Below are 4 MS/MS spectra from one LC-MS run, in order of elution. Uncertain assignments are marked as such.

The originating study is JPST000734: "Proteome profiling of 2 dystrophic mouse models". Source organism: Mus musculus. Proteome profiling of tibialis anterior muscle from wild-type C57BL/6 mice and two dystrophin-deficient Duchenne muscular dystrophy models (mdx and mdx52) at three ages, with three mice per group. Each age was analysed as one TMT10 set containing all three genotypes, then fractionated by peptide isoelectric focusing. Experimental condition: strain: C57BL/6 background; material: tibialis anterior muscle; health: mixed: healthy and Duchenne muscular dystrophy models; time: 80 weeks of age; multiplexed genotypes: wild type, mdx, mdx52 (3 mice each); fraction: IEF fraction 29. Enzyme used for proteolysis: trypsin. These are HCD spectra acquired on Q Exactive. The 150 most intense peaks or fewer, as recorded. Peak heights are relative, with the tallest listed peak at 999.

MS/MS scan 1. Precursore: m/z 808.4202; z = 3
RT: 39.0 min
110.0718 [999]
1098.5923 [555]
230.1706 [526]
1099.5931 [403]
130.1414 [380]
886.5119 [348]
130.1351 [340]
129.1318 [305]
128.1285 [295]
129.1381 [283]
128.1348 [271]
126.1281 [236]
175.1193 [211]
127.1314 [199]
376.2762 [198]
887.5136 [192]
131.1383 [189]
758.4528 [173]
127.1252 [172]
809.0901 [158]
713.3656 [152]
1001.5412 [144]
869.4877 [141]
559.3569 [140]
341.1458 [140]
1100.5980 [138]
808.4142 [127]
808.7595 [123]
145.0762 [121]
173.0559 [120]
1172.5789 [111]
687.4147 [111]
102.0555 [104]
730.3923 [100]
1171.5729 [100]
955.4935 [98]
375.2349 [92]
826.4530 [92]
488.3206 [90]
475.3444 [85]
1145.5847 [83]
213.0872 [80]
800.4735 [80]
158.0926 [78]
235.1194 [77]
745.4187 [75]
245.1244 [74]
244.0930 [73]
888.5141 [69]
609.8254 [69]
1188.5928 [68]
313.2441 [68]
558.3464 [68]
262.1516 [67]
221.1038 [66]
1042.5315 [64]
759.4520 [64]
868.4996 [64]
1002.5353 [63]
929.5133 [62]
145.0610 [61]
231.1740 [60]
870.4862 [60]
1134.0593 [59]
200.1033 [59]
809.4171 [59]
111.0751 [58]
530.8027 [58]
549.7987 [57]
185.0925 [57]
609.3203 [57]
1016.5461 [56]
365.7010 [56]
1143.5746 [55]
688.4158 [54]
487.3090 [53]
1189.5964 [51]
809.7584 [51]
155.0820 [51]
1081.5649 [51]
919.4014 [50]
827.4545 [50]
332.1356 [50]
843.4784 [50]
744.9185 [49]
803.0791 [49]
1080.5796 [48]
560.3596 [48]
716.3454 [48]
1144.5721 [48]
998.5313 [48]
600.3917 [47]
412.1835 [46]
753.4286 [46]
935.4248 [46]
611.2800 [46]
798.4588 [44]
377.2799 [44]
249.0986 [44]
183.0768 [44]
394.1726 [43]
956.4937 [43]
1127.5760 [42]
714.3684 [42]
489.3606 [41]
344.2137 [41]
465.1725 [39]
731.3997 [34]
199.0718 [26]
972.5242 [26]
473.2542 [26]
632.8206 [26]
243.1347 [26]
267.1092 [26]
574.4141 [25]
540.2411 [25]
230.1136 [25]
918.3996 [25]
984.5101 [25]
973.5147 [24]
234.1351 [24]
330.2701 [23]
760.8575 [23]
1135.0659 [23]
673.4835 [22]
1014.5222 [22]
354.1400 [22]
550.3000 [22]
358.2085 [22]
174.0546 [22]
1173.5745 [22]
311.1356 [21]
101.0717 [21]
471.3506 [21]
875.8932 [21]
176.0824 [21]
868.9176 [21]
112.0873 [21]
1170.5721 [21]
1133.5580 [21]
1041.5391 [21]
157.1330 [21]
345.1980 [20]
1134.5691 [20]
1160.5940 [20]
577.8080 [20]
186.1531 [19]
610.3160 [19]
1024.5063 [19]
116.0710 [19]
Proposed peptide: (tmt)-NEGGESDW(diox)VRTEEVVVK(tmt) - less likely, 35% or something else - more likely than not, 65%
Fragment ions: 376.2762 -> y(1); 475.3444 -> y(2); 574.4141 -> y(3); 673.4835 -> y(4); 753.4286 -> y(10)²⁺; 344.2137 -> b(1); 473.2542 -> b(2); 716.3454 -> b(5); 918.3996 -> b(7); 875.8932 -> b(13)²⁺; 1024.5063 -> b(16)²⁺; 744.9185 -> y(10)-NH3²⁺; 102.0555 -> imm E; 112.0873 -> imm R-NH3; 230.1706 -> whole tag; 126.1281 -> tag reporter; 127.1252 -> tag reporter; 127.1314 -> tag reporter; 128.1285 -> tag reporter; 128.1348 -> tag reporter; 129.1318 -> tag reporter; 129.1381 -> tag reporter; 130.1351 -> tag reporter; 130.1414 -> tag reporter; 131.1383 -> tag reporter; 231.1740 -> whole tag+i; 377.2799 -> y(1)+i; 745.4187 -> y(10)-NH3²⁺+i

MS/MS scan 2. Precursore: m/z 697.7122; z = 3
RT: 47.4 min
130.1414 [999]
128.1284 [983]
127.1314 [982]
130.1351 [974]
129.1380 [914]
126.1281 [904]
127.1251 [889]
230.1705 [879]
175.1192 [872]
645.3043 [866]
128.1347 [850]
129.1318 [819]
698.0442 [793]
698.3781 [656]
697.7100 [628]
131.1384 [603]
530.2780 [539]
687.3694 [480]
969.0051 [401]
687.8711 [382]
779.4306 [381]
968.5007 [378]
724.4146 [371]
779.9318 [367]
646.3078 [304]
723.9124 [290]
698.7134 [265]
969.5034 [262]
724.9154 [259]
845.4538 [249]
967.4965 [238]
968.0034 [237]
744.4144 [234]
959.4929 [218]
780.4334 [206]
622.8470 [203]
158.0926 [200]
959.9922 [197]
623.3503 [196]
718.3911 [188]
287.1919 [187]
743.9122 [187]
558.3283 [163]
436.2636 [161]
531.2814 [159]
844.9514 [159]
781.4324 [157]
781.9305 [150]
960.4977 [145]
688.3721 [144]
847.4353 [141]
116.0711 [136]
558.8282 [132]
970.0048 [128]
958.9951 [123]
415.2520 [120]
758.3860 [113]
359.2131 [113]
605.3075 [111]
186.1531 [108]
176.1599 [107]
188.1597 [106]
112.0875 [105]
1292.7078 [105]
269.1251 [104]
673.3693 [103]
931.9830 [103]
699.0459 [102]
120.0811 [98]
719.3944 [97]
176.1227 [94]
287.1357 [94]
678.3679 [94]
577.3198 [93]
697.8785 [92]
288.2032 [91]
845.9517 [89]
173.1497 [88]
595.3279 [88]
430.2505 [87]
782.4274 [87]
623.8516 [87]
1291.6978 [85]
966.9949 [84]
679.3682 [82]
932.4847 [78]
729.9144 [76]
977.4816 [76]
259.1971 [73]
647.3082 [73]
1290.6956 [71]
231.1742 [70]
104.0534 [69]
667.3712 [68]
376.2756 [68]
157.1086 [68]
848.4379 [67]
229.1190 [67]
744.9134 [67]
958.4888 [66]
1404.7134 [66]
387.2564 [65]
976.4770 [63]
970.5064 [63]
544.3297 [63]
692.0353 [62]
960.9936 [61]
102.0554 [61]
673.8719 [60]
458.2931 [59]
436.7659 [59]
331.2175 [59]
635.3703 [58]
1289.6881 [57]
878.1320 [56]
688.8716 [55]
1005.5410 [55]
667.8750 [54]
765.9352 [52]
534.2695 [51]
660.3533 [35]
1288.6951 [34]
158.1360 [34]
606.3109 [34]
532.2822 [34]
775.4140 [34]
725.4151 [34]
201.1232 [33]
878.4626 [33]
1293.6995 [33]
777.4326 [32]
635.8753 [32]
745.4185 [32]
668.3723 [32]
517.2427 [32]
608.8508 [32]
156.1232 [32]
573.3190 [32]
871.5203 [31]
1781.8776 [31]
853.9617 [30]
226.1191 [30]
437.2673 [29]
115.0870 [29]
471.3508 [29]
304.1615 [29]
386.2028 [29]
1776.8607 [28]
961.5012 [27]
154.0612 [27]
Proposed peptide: (tmt)-GQDDLK(tmt)EQ(deam)LAMVER - almost certain, 99%
Residues whose order the peaks leave open: none
Fragment ions: 175.1192 -> y(1); 304.1615 -> y(2); 534.2695 -> y(4); 605.3075 -> y(5); 718.3911 -> y(6); 847.4353 -> y(7); 976.4770 -> y(8); 667.3712 -> y(9)²⁺; 723.9124 -> y(10)²⁺; 287.1919 -> b(1); 415.2520 -> b(2); 530.2780 -> b(3); 645.3043 -> b(4); 758.3860 -> b(5); 558.3283 -> b(6)²⁺; 622.8470 -> b(7)²⁺; 687.3694 -> b(8)²⁺; 743.9122 -> b(9)²⁺; 779.4306 -> b(10)²⁺; 844.9514 -> b(11)²⁺; 157.1086 -> y(1)-H2O; 158.0926 -> y(1)-NH3; 287.1357 -> y(2)-NH3; 386.2028 -> y(3)-NH3; 517.2427 -> y(4)-NH3; 678.3679 -> b(8)-H2O²⁺; 259.1971 -> a(1); 387.2564 -> a(2); 692.0353 -> precursor-NH3³⁺; 697.7100 -> precursor³⁺; 201.1232 -> int DL-CO; 229.1190 -> int DL; 471.3508 -> int LK(tmt); 102.0554 -> imm E; 104.0534 -> imm M; 112.0875 -> imm R-NH3; 230.1705 -> whole tag; 126.1281 -> tag reporter; 127.1251 -> tag reporter; 127.1314 -> tag reporter; 128.1284 -> tag reporter; 128.1347 -> tag reporter; 129.1318 -> tag reporter; 129.1380 -> tag reporter; 130.1351 -> tag reporter; 130.1414 -> tag reporter; 131.1384 -> tag reporter; 176.1227 -> y(1)+i; 231.1742 -> whole tag+i; 531.2814 -> b(3)+i; 532.2822 -> b(3)+2i; 558.8282 -> b(6)²⁺+i; 606.3109 -> y(5)+i; 623.3503 -> b(7)²⁺+i; 623.8516 -> b(7)²⁺+2i; 646.3078 -> b(4)+i; 647.3082 -> b(4)+2i; 667.8750 -> y(9)²⁺+i; 668.3723 -> y(9)²⁺+2i; 687.8711 -> b(8)²⁺+i; 688.3721 -> b(8)²⁺+2i; 688.8716 -> b(8)²⁺+3i; 698.0442 -> precursor³⁺+i; 698.3781 -> precursor³⁺+2i; 698.7134 -> precursor³⁺+3i; 719.3944 -> y(6)+i; 724.4146 -> y(10)²⁺+i; 724.9154 -> y(10)²⁺+2i; 725.4151 -> y(10)²⁺+3i; 744.4144 -> b(9)²⁺+i; 744.9134 -> b(9)²⁺+2i; 745.4185 -> b(9)²⁺+3i; 779.9318 -> b(10)²⁺+i; 780.4334 -> b(10)²⁺+2i; 845.4538 -> b(11)²⁺+i; 845.9517 -> b(11)²⁺+2i; 848.4379 -> y(7)+i; 977.4816 -> y(8)+i

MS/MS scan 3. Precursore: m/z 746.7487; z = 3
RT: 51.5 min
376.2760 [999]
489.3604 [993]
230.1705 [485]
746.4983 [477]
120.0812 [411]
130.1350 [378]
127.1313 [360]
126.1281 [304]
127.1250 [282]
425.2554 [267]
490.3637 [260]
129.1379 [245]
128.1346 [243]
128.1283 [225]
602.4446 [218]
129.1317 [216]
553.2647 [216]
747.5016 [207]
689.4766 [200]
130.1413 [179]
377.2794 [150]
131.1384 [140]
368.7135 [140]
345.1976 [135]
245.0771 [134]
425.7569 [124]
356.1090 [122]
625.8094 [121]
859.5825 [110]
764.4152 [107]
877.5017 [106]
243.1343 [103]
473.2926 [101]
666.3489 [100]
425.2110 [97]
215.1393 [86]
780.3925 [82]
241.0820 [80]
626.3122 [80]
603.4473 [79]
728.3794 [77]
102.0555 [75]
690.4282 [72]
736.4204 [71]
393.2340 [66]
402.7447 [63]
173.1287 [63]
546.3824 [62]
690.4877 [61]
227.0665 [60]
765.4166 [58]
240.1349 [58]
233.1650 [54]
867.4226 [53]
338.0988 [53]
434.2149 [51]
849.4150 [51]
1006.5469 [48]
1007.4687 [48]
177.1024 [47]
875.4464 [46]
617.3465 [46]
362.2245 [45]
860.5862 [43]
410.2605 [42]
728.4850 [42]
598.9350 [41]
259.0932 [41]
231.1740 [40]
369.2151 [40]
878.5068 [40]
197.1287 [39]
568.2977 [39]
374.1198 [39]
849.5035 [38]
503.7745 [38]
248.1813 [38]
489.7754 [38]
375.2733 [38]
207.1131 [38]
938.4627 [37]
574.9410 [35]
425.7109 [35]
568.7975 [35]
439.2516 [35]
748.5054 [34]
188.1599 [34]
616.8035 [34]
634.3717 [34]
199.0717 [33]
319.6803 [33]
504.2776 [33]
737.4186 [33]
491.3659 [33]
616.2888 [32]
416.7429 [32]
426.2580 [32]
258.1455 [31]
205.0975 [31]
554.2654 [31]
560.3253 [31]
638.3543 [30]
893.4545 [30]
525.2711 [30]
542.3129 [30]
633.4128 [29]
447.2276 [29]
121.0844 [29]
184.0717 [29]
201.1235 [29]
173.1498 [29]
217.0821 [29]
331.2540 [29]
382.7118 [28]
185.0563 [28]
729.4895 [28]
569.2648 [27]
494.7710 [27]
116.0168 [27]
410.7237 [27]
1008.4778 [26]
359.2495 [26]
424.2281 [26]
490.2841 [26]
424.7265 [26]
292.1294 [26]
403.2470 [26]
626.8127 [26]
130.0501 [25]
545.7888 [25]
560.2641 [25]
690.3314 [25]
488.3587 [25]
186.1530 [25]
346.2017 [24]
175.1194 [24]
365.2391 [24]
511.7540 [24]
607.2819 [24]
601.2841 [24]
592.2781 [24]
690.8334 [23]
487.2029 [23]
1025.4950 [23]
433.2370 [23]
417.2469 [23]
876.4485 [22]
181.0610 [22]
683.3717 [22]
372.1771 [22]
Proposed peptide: DK(tmt)SGFIEEDELGSILK(tmt) - almost certain, 99%
Residues whose order the peaks leave open: D1-K2, L11-G12
Fragment ions: 376.2760 -> y(1); 489.3604 -> y(2); 602.4446 -> y(3); 689.4766 -> y(4); 859.5825 -> y(6); 473.2926 -> b(2); 560.3253 -> b(3); 617.3465 -> b(4); 764.4152 -> b(5); 382.7118 -> b(5)²⁺; 877.5017 -> b(6); 439.2516 -> b(6)²⁺; 1006.5469 -> b(7); 503.7745 -> b(7)²⁺; 568.2977 -> b(8)²⁺; 625.8094 -> b(9)²⁺; 690.3314 -> b(10)²⁺; 875.4464 -> b(14)²⁺; 359.2495 -> y(1)-NH3; 728.4850 -> y(5)-H2O; 365.2391 -> y(5)-NH3²⁺; 542.3129 -> b(3)-H2O; 494.7710 -> b(7)-H2O²⁺; 616.8035 -> b(9)-H2O²⁺; 736.4204 -> a(5); 849.5035 -> a(6); 173.1287 -> int SI-CO; 177.1024 -> int GF-CO; 201.1235 -> int SI; 205.0975 -> int GF; 215.1393 -> int IE-CO; 217.0821 -> int ED-CO; 227.0665 -> int ED-H2O; 240.1349 -> int LGS-H2O; 241.0820 -> int EE-H2O; 243.1343 -> int IE; 245.0771 -> int ED; 258.1455 -> int LGS; 259.0932 -> int EE; 292.1294 -> int SGF; 356.1090 -> int EED-H2O; 372.1771 -> int IEE; 374.1198 -> int EED; 447.2276 -> int GFIE; 487.2029 -> int IEED; 102.0555 -> imm E; 120.0812 -> imm F; 230.1705 -> whole tag; 126.1281 -> tag reporter; 127.1250 -> tag reporter; 127.1313 -> tag reporter; 128.1283 -> tag reporter; 128.1346 -> tag reporter; 129.1317 -> tag reporter; 129.1379 -> tag reporter; 130.1350 -> tag reporter; 130.1413 -> tag reporter; 131.1384 -> tag reporter; 121.0844 -> imm F+i; 231.1740 -> whole tag+i; 377.2794 -> y(1)+i; 490.3637 -> y(2)+i; 491.3659 -> y(2)+2i; 504.2776 -> b(7)²⁺+i; 568.7975 -> b(8)²⁺+i; 603.4473 -> y(3)+i; 626.3122 -> b(9)²⁺+i; 626.8127 -> b(9)²⁺+2i; 690.8334 -> b(10)²⁺+i; 729.4895 -> y(5)-H2O+i; 737.4186 -> a(5)+i; 765.4166 -> b(5)+i; 860.5862 -> y(6)+i; 878.5068 -> b(6)+i

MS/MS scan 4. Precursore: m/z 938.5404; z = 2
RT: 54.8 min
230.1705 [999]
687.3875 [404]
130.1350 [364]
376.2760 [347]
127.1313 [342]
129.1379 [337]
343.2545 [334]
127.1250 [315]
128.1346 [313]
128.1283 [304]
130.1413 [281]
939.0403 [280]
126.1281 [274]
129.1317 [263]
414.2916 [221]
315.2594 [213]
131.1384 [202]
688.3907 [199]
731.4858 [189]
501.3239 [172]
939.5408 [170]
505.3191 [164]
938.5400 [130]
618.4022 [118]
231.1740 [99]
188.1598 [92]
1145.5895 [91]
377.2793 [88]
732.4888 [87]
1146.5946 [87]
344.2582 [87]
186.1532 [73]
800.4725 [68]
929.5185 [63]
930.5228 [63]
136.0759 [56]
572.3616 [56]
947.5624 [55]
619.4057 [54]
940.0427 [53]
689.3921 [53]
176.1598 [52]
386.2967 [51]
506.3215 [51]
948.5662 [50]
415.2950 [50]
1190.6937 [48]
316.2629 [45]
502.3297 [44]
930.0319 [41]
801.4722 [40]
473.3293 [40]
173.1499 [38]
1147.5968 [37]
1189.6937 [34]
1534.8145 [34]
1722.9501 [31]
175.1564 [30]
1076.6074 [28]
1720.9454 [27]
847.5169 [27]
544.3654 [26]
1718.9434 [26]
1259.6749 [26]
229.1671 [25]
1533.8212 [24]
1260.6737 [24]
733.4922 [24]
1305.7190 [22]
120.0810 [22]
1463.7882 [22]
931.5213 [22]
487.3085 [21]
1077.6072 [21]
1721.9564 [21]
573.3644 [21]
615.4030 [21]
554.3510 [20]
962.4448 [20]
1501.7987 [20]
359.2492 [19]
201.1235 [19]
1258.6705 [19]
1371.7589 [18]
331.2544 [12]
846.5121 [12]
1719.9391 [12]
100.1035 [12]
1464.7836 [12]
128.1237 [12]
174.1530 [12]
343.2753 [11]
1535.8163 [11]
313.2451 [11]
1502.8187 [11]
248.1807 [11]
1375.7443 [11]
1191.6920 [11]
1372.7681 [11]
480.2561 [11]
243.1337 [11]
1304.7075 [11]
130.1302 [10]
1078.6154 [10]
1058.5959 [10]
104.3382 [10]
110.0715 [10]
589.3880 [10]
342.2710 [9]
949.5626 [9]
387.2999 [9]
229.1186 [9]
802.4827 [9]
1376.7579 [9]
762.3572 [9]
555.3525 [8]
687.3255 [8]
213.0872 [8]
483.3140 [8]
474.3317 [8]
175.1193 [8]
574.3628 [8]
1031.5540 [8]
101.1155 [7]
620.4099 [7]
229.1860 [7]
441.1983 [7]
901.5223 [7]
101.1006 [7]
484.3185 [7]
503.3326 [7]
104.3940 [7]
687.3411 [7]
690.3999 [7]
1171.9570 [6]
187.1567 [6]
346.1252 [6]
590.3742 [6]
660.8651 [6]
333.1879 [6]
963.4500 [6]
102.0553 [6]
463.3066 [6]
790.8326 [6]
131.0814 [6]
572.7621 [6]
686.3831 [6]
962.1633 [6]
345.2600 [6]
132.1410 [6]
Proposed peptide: (tmt)-LASADIETDLLEK(tmt) - more likely than not, 75% or something else - less likely, 25%
Fragment ions: 376.2760 -> y(1); 505.3191 -> y(2); 618.4022 -> y(3); 731.4858 -> y(4); 846.5121 -> y(5); 947.5624 -> y(6); 1076.6074 -> y(7); 1189.6937 -> y(8); 1304.7075 -> y(9); 1375.7443 -> y(10); 1533.8212 -> y(12); 343.2545 -> b(1); 414.2916 -> b(2); 501.3239 -> b(3); 572.3616 -> b(4); 687.3875 -> b(5); 800.4725 -> b(6); 929.5185 -> b(7); 1145.5895 -> b(9); 1258.6705 -> b(10); 1371.7589 -> b(11); 359.2492 -> y(1)-NH3; 487.3085 -> y(2)-H2O; 1058.5959 -> y(7)-H2O; 483.3140 -> b(3)-H2O; 554.3510 -> b(4)-H2O; 315.2594 -> a(1); 386.2967 -> a(2); 473.3293 -> a(3); 544.3654 -> a(4); 901.5223 -> a(7); 930.0319 -> precursor-NH3²⁺; 938.5400 -> precursor²⁺; 201.1235 -> int DI-CO; 229.1186 -> int DI; 243.1337 -> int IE; 346.1252 -> int ETD; 102.0553 -> imm E; 230.1705 -> whole tag; 126.1281 -> tag reporter; 127.1250 -> tag reporter; 127.1313 -> tag reporter; 128.1237 -> tag reporter; 128.1283 -> tag reporter; 128.1346 -> tag reporter; 129.1317 -> tag reporter; 129.1379 -> tag reporter; 130.1302 -> tag reporter; 130.1350 -> tag reporter; 130.1413 -> tag reporter; 131.1384 -> tag reporter; 132.1410 -> tag reporter+i; 231.1740 -> whole tag+i; 316.2629 -> a(1)+i; 344.2582 -> b(1)+i; 345.2600 -> b(1)+2i; 377.2793 -> y(1)+i; 387.2999 -> a(2)+i; 415.2950 -> b(2)+i; 474.3317 -> a(3)+i; 502.3297 -> b(3)+i; 503.3326 -> b(3)+2i; 506.3215 -> y(2)+i; 555.3525 -> b(4)-H2O+i; 573.3644 -> b(4)+i; 574.3628 -> b(4)+2i; 619.4057 -> y(3)+i; 620.4099 -> y(3)+2i; 688.3907 -> b(5)+i; 689.3921 -> b(5)+2i; 690.3999 -> b(5)+3i; 732.4888 -> y(4)+i; 733.4922 -> y(4)+2i; 801.4722 -> b(6)+i; 802.4827 -> b(6)+2i; 930.5228 -> b(7)+i; 931.5213 -> b(7)+2i; 939.0403 -> precursor²⁺+i; 939.5408 -> precursor²⁺+2i; 940.0427 -> precursor²⁺+3i; 948.5662 -> y(6)+i; 949.5626 -> y(6)+2i; 1077.6072 -> y(7)+i; 1078.6154 -> y(7)+2i; 1146.5946 -> b(9)+i; 1147.5968 -> b(9)+2i; 1190.6937 -> y(8)+i; 1191.6920 -> y(8)+2i; 1259.6749 -> b(10)+i; 1260.6737 -> b(10)+2i; 1372.7681 -> b(11)+i; 1376.7579 -> y(10)+i; 1534.8145 -> y(12)+i; 1535.8163 -> y(12)+2i